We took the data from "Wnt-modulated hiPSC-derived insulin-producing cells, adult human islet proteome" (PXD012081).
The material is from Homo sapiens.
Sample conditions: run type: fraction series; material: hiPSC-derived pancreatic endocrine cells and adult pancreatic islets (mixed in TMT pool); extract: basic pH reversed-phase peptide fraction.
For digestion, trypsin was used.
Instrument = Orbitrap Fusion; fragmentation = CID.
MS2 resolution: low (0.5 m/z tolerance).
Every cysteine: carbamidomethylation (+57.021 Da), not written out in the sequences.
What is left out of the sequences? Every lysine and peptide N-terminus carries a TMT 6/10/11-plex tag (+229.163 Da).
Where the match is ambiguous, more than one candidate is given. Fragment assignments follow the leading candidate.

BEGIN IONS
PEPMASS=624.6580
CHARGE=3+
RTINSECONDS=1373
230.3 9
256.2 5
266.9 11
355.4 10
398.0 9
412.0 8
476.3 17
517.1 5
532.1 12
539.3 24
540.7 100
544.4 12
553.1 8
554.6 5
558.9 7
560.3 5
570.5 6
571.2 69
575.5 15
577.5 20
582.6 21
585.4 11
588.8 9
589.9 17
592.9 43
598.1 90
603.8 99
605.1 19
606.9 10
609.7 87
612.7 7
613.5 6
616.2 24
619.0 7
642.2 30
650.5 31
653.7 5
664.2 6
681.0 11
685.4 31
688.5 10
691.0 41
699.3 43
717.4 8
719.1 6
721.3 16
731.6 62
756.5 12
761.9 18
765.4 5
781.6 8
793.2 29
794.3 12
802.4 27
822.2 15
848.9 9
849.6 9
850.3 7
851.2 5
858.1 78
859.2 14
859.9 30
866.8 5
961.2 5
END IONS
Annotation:
266.9: y2^2+ +KR
540.7: y7^2+
605.1: y8^2+ +E
699.3: y10^2+ +ST
756.5: y11^2+ +D
476.3: b2 +MD
664.2: b4 +ST
793.2: b5 +E
849.6: b11^2+
765.4: a5
794.3: b5 M+1
Top candidate: MDSTEPAYSEKR, fairly confident
Precursor error: +1.1 ppm
Backbone bonds with an ion: 6 of 11
Protein match: Elongation factor 1-alpha 2 (EEF1A2, Q05639)
Species: Homo sapiens
Measured neutral mass: 1870.952 Da